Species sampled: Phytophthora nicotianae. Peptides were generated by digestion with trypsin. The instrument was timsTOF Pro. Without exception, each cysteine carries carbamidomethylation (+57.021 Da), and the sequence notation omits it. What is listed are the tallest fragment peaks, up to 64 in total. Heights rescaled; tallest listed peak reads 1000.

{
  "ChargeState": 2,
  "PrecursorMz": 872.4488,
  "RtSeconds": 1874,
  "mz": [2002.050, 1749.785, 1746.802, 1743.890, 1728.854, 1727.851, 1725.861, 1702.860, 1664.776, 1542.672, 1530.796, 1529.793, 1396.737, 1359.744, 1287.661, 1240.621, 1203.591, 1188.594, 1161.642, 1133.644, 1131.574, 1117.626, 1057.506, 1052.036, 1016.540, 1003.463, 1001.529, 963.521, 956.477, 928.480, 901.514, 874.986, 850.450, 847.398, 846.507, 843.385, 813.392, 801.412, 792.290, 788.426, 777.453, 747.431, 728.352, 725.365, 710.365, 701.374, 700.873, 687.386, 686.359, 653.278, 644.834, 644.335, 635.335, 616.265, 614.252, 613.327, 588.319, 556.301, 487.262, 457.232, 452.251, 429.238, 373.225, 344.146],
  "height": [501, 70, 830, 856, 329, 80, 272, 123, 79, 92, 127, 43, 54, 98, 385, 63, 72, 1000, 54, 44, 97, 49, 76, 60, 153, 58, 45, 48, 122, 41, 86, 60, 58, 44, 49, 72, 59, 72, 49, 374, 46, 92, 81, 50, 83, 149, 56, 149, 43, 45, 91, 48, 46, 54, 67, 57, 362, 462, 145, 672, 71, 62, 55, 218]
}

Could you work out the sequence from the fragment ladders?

The neutral mass calculated from the precursor m/z 872.4488 and charge 2+ is 1742.883 Da.

Series: y; read from: C-terminus; start: water plus a proton (19.018):
y(n) 373.225: +354.207 = a gap (residues unknown)
y(n) 487.262: +114.037 = N
y(n) 588.319: +101.057 = T
y(n) 687.386: +99.067 = V
y(n) 788.426: +101.040 = T
y(n) 901.514: +113.088 = L/I
y(n) 1016.540: +115.026 = D
y(n) 1131.574: +115.034 = D
y(n) 1188.594: +57.020 = G
y(n) 1287.661: +99.067 = V
y(n) 1529.793: +242.132 = a gap that could be E + L/I, or K + N
Going from the last y ion to the whole peptide (MH+): 214.10 = a gap that could be D + V

b series, read from the N-terminus, starting from a proton (1.007):
b(n) 344.146: +343.139 = a gap (residues unknown)
b(n) 457.232: +113.086 = L/I
b(n) 556.301: +99.069 = V
b(n) 613.327: +57.026 = G
b(n) 728.352: +115.025 = D
b(n) 843.385: +115.033 = D
b(n) 956.477: +113.092 = L/I
b(n) 1057.506: +101.029 = T

From b 344.146, y 1529.793 and the neutral mass: 129.04 = maybe E

Sequence with mass gaps: [gap 214.10][gap 129.04]LVGDDLTVTN[gap 354.207]. Read L as L or I.

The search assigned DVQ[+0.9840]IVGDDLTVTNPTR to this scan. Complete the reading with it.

214.10 = DV (calculated 214.095)
129.04 = Q[+0.9840] (calculated 129.043)
354.207 = PTR (calculated 354.202)
The whole peptide comes to 1742.869 Da, against 1742.883 measured.

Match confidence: 98%
Explained peaks: y11 at 1188.594, parent at 1743.890, b4 at 457.232, b5 at 556.301, y12 at 1287.661, y7 at 788.426, y5 at 588.319, b3 at 344.146, y9 at 1016.540, y6 at 687.386, y4 at 487.262, b9 at 956.477, y10 at 1131.574, y8 at 901.514, b7 at 728.352, b10 at 1057.506, b8 at 843.385, b12-NH3 at 1240.621, a4 at 429.238, b6 at 613.327, y13²⁺ at 700.873, y3 at 373.225, y12²⁺ at 644.335, y12-H2O²⁺ at 635.335, y14 at 1529.793